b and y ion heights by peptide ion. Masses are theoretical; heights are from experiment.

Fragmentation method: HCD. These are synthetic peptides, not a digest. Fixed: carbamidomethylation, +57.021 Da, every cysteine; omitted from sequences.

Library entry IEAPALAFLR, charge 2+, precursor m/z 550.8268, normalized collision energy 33
175.119  50 y1; 243.134  919 b2; 288.203  20 y2; 314.171  150 b3; 394.245  629 y7++;
429.763  90 y8++; 435.271  90 y3; 506.309  230 y4; 619.393  270 y5; 690.430  280 y6;
787.482  999 y7; 858.520  689 y8; 987.562  180 y9

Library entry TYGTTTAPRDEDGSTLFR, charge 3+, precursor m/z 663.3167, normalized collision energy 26
265.118  130 b2; 322.140  30 b3; 423.187  20 b4; 646.815  70 y11++; 680.373  30 y6;
682.334  60 y12++; 732.857  110 y13++; 783.381  170 y14++; 833.905  100 y15++; 862.416  999 y16++;
943.948  40 y17++

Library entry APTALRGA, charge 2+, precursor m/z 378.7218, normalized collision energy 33
169.097  80 b2; 270.145  20 b3; 303.178  30 y3; 343.203  210 y7++; 416.262  180 y4;
487.299  470 y5; 588.346  999 y6; 667.389  10 b7; 685.399  120 y7